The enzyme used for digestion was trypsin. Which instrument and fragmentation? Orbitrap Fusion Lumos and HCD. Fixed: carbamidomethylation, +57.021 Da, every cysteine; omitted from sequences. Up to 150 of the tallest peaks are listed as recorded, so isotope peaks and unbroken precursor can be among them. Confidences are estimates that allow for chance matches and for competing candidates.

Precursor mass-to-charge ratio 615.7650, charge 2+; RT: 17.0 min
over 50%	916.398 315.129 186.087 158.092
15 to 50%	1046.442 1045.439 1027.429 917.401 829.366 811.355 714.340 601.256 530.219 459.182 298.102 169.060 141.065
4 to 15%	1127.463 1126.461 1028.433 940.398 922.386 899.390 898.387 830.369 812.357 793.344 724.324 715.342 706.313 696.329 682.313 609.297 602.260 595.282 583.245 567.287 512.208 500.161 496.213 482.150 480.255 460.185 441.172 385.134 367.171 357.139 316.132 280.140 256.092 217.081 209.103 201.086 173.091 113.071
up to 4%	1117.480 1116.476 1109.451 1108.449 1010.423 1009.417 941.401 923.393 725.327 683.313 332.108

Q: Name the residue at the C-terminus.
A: Serine, written S.

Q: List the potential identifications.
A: NAESDLAAHSES
Probability correct: 99%

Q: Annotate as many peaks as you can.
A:
158.092 a2
169.060 b2-NH3
173.091 int. AE-CO
186.087 b2
201.086 int. AE
209.103 int. AH
217.081 y2-H2O
280.140 int. AAH
298.102 b3-NH3
315.129 b3
316.132 b3 iso1
332.108 int. ESD
367.171 int. AAHS
385.134 b4-NH3
441.172 y4-H2O
459.182 y4
460.185 y4 iso1
500.161 b5-NH3
512.208 y5-H2O
530.219 y5
583.245 y6-H2O
601.256 y6
602.260 y6 iso1
696.329 y7-H2O
714.340 y7
715.342 y7 iso1
811.355 y8-H2O
812.357 y8-H2O iso1
829.366 y8
830.369 y8 iso1
898.387 y9-H2O
899.390 y9-H2O iso1
916.398 y9
917.401 y9 iso1
1027.429 y10-H2O
1028.433 y10-H2O iso1
1045.439 y10
1046.442 y10 iso1
1108.449 b11-NH3
1109.451 b11-NH3 iso1
1116.476 y11
1117.480 y11 iso1

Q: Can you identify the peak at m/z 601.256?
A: m/z 601.256 is y6: the last 6 residues (AAHSES), charge 1+.

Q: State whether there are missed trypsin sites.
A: No missed sites.

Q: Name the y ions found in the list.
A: y4, y5, y6, y7, y8, y9, y10 and y11.

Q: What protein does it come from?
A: Cytosine/purine/uracil/thiamine/allantoin permease family protein (MSMEG_1683, A0QT21), residues 472 to 483.